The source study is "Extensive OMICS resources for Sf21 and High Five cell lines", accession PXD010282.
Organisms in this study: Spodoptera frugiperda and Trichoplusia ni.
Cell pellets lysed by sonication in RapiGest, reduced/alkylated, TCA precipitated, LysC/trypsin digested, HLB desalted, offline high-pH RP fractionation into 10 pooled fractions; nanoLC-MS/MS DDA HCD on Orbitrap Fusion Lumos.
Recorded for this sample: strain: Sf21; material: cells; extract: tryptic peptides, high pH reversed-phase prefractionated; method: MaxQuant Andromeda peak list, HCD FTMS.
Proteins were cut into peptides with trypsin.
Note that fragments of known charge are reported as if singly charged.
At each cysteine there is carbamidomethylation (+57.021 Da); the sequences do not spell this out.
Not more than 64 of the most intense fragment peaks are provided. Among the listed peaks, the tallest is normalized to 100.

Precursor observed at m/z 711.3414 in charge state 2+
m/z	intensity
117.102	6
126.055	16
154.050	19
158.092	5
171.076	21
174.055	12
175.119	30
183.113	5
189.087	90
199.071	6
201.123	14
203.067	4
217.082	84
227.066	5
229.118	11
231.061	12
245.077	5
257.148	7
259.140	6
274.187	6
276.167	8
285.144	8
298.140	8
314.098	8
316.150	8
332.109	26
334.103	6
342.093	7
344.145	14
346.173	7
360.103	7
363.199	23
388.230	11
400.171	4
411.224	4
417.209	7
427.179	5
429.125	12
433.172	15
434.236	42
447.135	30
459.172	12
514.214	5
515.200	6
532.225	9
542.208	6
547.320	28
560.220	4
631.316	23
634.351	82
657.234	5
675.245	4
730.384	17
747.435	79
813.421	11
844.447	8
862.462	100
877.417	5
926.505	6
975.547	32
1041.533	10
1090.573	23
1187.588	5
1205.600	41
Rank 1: SEDDLDLSIASTR 0.50; or SEDDLDLSLASTR 0.50
The sequence fits with Ile and with Leu.
Assigned peaks (best match):
m/z 175.119: y1
m/z 276.167: y2
m/z 363.199: y3
m/z 434.236: y4
m/z 547.320: y5
m/z 634.351: y6
m/z 747.435: y7
m/z 862.462: y8
m/z 975.547: y9
m/z 1090.573: y10
m/z 1205.600: y11
m/z 217.082: b2
m/z 332.109: b3
m/z 447.135: b4
m/z 560.220: b5
m/z 675.245: b6
m/z 158.092: y1-NH3
m/z 259.140: y2-NH3
m/z 346.173: y3-NH3
m/z 417.209: y4-NH3
m/z 844.447: y8-H2O
m/z 1187.588: y11-H2O
m/z 199.071: b2-H2O
m/z 314.098: b3-H2O
m/z 429.125: b4-H2O
m/z 542.208: b5-H2O
m/z 657.234: b6-H2O
m/z 189.087: a2
m/z 532.225: a5
m/z 183.113: int. LS-H2O
m/z 201.123: int. LS
m/z 203.067: int. DD-CO
m/z 227.066: int. ED-H2O
m/z 229.118: int. DL
m/z 231.061: int. DD
m/z 245.077: int. ED
m/z 298.140: int. DLS-H2O
m/z 316.150: int. DLS
m/z 342.093: int. EDD-H2O
m/z 344.145: int. DDL
m/z 360.103: int. EDD
m/z 459.172: int. DDLD